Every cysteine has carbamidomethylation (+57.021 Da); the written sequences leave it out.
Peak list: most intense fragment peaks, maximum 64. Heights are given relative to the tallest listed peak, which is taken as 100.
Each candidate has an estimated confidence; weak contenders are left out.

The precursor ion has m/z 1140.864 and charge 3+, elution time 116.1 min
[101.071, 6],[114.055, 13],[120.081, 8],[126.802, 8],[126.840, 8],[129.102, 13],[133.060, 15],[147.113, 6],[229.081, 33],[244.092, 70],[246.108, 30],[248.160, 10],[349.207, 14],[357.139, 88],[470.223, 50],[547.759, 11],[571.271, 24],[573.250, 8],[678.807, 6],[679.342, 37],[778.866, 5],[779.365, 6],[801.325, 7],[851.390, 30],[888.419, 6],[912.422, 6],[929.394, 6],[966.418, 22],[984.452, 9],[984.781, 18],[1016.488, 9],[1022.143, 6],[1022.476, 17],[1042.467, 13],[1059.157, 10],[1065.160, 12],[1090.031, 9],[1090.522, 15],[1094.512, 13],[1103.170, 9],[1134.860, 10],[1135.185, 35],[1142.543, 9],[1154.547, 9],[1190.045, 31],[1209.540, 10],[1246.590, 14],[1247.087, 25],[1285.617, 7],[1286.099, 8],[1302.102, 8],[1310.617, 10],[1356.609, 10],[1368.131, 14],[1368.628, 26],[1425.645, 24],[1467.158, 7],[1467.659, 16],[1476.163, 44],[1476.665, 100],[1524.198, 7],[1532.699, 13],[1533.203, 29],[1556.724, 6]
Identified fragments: 147.113 y1 +K; 248.160 y2 +T; 349.207 y3 +T; 679.342 y6 +GCI; 851.390 y8 +GD; 966.418 y9 +D; 1094.512 y10 +K; 547.759 y10++; 1209.540 y11 +D; 1356.609 y12 +F; 678.807 y12++; 1556.724 y14 +SL; 778.866 y14++; 1016.488 y18++; 1154.547 y20++ +EF; 1246.590 y22++ +IA; 1425.645 y25++ +DDQ; 114.055 b1 +[+42.0106]-A; 229.081 b2 +D; 357.139 b3 +Q; 470.223 b4 +L; 571.271 b5 +T; 801.325 b7 +DD; 1042.467 b9 +QI; 129.102 y1-H2O; 1467.659 y26-NH3++; 1524.198 y27-NH3++; 1134.860 p-H2O+++; 1135.185 p-NH3+++; 244.092 internal-DQ; 101.071 Imm-Q; 120.081 Imm-F; 779.365 y14++ iso1; 1247.087 y22++ iso1
Ranked matches:
1. [+42.0106]-ADQLTDDQIAEFKEAFSLFDKDGDGCITTK (99%)
Modified residues: acetylation on the N-terminus
Elemental formula: C148H226N36O55S
Explained intensity: 57%
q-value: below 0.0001
Precursor neutral mass: 3419.570 Da

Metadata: Sample conditions: material: tempeh; extract: SDS lysate, S-Trap tryptic peptides. Protease: trypsin. MS instrument: Orbitrap Exploris 480 | fragmentation: HCD.